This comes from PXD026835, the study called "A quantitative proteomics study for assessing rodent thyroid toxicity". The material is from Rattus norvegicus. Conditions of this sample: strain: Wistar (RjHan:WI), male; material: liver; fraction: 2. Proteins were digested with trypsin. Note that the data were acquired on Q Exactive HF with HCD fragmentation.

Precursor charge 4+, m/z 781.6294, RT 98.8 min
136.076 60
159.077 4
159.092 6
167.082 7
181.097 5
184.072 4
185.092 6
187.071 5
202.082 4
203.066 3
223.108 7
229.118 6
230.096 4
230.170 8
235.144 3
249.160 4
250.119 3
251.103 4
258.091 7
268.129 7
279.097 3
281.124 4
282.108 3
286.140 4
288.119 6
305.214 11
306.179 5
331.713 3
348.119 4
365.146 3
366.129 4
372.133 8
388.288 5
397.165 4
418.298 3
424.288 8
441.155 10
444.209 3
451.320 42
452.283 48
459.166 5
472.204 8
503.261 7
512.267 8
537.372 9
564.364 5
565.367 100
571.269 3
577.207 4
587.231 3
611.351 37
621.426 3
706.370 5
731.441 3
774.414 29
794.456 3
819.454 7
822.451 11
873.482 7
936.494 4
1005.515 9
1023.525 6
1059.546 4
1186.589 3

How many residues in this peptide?
Number of residues: 21.

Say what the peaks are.
451.320 → y1
611.351 → y2
306.179 → y2(2+)
774.414 → y3
873.482 → y4
1059.546 → y6
452.283 → b1
565.367 → b2
822.451 → b4
936.494 → b5
1023.525 → b6
1186.589 → b7
1005.515 → b6-H2O
424.288 → a1
537.372 → a2
794.456 → a4
159.077 → TG internal
167.082 → PS-H2O internal
184.072 → NS-H2O internal
185.092 → PS internal
187.071 → GE internal
202.082 → NS internal
203.066 → DS internal
223.108 → SY-CO internal
229.118 → ID internal
230.096 → PC[+57.0215]-CO internal
251.103 → SY internal
258.091 → PC[+57.0215] internal
268.129 → PST-H2O internal
279.097 → YD internal
286.140 → PST internal
288.119 → TGE internal
348.119 → DSY-H2O internal
365.146 → NSY internal
366.129 → DSY internal
372.133 → PC[+57.0215]N internal
459.166 → PC[+57.0215]NS internal
472.204 → PSTGE internal
571.269 → PSTGEV internal
136.076 → Imm-Y
305.214 → cleaved tag

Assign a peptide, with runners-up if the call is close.
[+304.2071]-FLPC[+57.0215]NSYIDSYDPSTGEVYC[+57.0215]K[+304.2071]
How sure: confident, 99%

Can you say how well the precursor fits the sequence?
m/z calculated: 781.6288. Resulting error: +0.7 ppm.

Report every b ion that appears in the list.
b1, b2, b4, b5, b6 and b7.

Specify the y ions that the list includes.
y1, y2, y3, y4 and y6.